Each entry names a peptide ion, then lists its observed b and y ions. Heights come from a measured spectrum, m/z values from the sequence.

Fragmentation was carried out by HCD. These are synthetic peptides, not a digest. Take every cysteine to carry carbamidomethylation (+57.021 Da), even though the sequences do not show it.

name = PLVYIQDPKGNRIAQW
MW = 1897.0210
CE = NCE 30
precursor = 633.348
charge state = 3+
844.442 = 999 y7
535.299 = 839 y9 2+
211.144 = 679 b2
794.915 = 569 y13 2+
1069.590 = 300 y9
900.991 = 290 y15 2+
310.213 = 240 b3
713.383 = 190 y12 2+
205.097 = 150 y1
473.276 = 140 b4
829.445 = 140 b7
656.841 = 80 y11 2+
1184.617 = 70 y10
486.772 = 50 y8 2+
586.360 = 50 b5
787.421 = 50 y6
972.537 = 50 y8
1312.676 = 40 y11
333.156 = 30 y2
517.277 = 20 y4
592.812 = 20 y10 2+
847.473 = 20 b15 2+
$$$$

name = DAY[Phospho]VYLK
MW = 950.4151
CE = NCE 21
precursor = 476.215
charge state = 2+
765.358 = 999 y5
187.071 = 340 b2
522.329 = 270 y4
147.113 = 230 y1
418.701 = 190 y6 2+
423.260 = 190 y3
430.101 = 150 b3
260.197 = 130 y2
529.169 = 100 b4
692.233 = 80 b5
805.317 = 60 b6
836.395 = 30 y6
$$$$

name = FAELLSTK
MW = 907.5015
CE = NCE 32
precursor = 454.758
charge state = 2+
690.403 = 999 y6
761.440 = 859 y7
335.193 = 679 y3
219.113 = 549 b2
561.361 = 420 y5
448.277 = 380 y4
248.160 = 270 y2
147.113 = 160 y1
348.155 = 160 b3
461.239 = 10 b4
$$$$

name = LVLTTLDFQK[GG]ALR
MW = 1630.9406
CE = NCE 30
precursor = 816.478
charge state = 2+
991.532 = 999 y7
213.160 = 839 b2
1205.664 = 699 y9
1104.616 = 679 y8
1306.711 = 599 y10
876.505 = 509 y6
710.401 = 340 y11 2+
1419.795 = 330 y11
729.437 = 240 y5
653.859 = 230 y10 2+
601.378 = 200 y4
326.244 = 190 b3
175.119 = 170 y1
359.240 = 170 y3
603.336 = 140 y9 2+
427.292 = 120 b4
288.203 = 100 y2
759.936 = 70 y12 2+
552.812 = 60 y8 2+
528.339 = 50 b5
756.450 = 40 b7
496.270 = 30 y7 2+
438.756 = 20 y6 2+
641.423 = 20 b6
903.519 = 20 b8
1031.577 = 20 b9
1273.715 = 20 b10
$$$$

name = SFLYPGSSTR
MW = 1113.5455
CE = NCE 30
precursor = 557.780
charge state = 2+
604.305 = 999 y6
235.108 = 410 b2
348.192 = 340 b3
767.368 = 270 y7
880.452 = 180 y8
302.656 = 140 y6 2+
384.188 = 50 y7 2+
507.252 = 50 y5
511.255 = 20 b4
175.119 = 10 y1
$$$$

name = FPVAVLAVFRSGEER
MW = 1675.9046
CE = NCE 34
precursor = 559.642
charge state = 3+
667.365 = 999 y12 2+
716.899 = 669 y13 2+
631.846 = 230 y11 2+
765.425 = 200 y14 2+
582.312 = 190 y10 2+
304.162 = 130 y2
245.128 = 100 b2
525.770 = 70 y9 2+
175.119 = 60 y1
577.258 = 30 y5
344.197 = 20 b3
415.234 = 20 b4
490.251 = 20 y8 2+
$$$$

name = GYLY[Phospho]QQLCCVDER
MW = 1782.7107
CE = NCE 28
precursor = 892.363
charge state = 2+
838.318 = 999 y6
951.402 = 789 y7
1207.519 = 759 y9
1079.461 = 599 y8
304.162 = 410 y2
678.288 = 400 y5
1450.549 = 390 y10
334.176 = 340 b3
419.188 = 340 y3
221.092 = 320 b2
577.206 = 230 b4
175.119 = 170 y1
518.257 = 130 y4
705.264 = 80 b5
946.407 = 70 b7
833.323 = 60 b6
1563.633 = 60 y11
782.320 = 50 y11 2+
$$$$

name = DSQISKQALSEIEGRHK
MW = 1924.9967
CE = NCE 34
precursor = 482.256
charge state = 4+
626.337 = 999 y5
478.251 = 899 y8 2+
497.294 = 500 y4
570.312 = 490 y10 2+
147.113 = 430 y1
739.421 = 410 y6
634.341 = 350 y11 2+
370.214 = 310 y6 2+
534.793 = 310 y9 2+
203.066 = 280 b2
741.905 = 280 y13 2+
494.939 = 270 y13 3+
955.496 = 270 y8
532.634 = 220 y14 3+
331.125 = 210 b3
868.464 = 160 y7
434.735 = 140 y7 2+
465.928 = 130 y12 3+
698.389 = 130 y12 2+
444.209 = 120 b4
284.172 = 100 y2
858.432 = 90 b8
330.172 = 80 b6 2+
787.394 = 80 b7
249.151 = 70 y4 2+
313.672 = 60 y5 2+
1068.580 = 60 y9
1139.617 = 50 y10
394.201 = 30 b7 2+
$$$$

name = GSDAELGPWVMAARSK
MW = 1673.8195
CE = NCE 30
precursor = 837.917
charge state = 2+
1102.583 = 999 y10
1045.561 = 569 y9
663.361 = 330 y6
1215.667 = 270 y11
460.167 = 180 b5
260.088 = 160 b3
762.429 = 160 y7
532.320 = 130 y5
331.125 = 120 b4
523.284 = 120 y9 2+
608.337 = 110 y11 2+
551.795 = 100 y10 2+
1344.709 = 100 y12
461.283 = 70 y4
948.508 = 70 y8
234.145 = 60 y2
708.377 = 60 y13 2+
147.113 = 50 y1
573.251 = 50 b6
630.273 = 50 b7
390.246 = 40 y3
$$$$

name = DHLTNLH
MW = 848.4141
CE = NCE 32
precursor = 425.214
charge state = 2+
156.077 = 999 y1
253.093 = 969 b2
366.177 = 190 b3
484.251 = 190 y4
597.336 = 190 y5
269.161 = 110 y2
581.268 = 100 b5
694.352 = 100 b6
367.701 = 90 y6 2+
383.204 = 80 y3
467.225 = 70 b4
$$$$

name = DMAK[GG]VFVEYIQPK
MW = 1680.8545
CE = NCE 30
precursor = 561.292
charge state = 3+
777.414 = 999 y6
648.372 = 679 y5
244.166 = 619 y2
876.483 = 410 y7
1023.551 = 350 y8
247.075 = 340 b2
806.387 = 340 b6
485.308 = 290 y4
1122.619 = 210 y9
372.224 = 180 y3
718.401 = 170 y11 2+
659.318 = 140 b5
682.882 = 140 y10 2+
905.455 = 90 b7
318.112 = 80 b3
147.113 = 70 y1
560.250 = 70 b4
1034.498 = 50 b8
324.689 = 40 y5 2+
$$$$

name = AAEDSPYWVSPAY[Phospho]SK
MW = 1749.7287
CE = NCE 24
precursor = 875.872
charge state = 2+
732.296 = 999 y6
1277.560 = 629 y10
645.264 = 480 y5
1019.447 = 380 b9
831.365 = 360 y7
1017.444 = 320 y8
474.183 = 260 b5
639.284 = 230 y10 2+
920.378 = 170 b8
1106.479 = 150 b10
682.800 = 140 y11 2+
734.299 = 130 b7
1364.592 = 110 y11
234.145 = 100 y2
1180.507 = 90 y9
143.081 = 70 b2
387.151 = 70 b4
804.835 = 70 y13 2+
1479.619 = 70 y12
272.124 = 60 b3
477.174 = 40 y3
740.313 = 30 y12 2+
147.113 = 20 y1
1274.569 = 20 b12
1517.599 = 20 b13
548.212 = 10 y4
571.236 = 10 b6
840.353 = 10 y14 2+
$$$$

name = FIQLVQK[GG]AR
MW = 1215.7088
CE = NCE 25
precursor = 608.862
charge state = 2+
616.353 = 999 y4
956.564 = 979 y7
715.421 = 939 y5
828.505 = 769 y6
478.785 = 639 y7 2+
389.218 = 609 b3
261.160 = 430 b2
488.294 = 370 y3
502.302 = 290 b4
175.119 = 200 y1
601.371 = 190 b5
246.156 = 180 y2
535.327 = 90 y8 2+
358.214 = 80 y5 2+
1042.604 = 70 b8
$$$$

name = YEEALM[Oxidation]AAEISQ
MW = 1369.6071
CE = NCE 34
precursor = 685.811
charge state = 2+
234.108 = 999 y2
147.076 = 669 y1
293.113 = 170 b2
493.193 = 110 b4
422.156 = 100 b3
347.193 = 60 y3
606.277 = 60 b5
753.312 = 60 b6
824.349 = 60 b7
895.387 = 60 b8
1024.429 = 40 b9
476.235 = 20 y4
$$$$